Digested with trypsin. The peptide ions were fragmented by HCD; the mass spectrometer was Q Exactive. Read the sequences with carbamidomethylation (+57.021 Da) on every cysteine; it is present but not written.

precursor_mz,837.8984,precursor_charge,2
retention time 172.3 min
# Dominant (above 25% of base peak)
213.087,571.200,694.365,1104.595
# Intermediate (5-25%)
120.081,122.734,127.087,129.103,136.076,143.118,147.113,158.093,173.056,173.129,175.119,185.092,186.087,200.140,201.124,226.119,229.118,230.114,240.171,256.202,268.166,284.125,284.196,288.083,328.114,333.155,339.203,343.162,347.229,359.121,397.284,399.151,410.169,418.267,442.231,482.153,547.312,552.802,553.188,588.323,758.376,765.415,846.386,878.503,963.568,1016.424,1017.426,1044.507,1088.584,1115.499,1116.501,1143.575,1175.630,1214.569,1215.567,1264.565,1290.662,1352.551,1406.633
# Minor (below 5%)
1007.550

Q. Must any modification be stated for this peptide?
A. No modifications to list.

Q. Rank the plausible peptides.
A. GDDPDAPELAFEASLK, probability 0.99

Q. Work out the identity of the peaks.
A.
147.11: y1
347.23: y3
418.27: y4
547.31: y5
765.42: y7
878.50: y8
1007.55: y9
1104.60: y10
552.80: y10^2
1175.63: y11
588.32: y11^2
1290.66: y12
173.06: b2
288.08: b3
571.20: b6
129.10: y1-18
482.15: b5-18
553.19: b6-18
173.13: SL-28 internal
185.09: DP-28 internal
201.12: SL internal
213.09: DP internal
284.13: PDA internal
328.11: DDP internal
399.15: DPDA internal
120.08: F immonium

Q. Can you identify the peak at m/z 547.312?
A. You are looking at y5 at m/z 547.312, which corresponds to the last 5 residues (EASLK), charge 1+.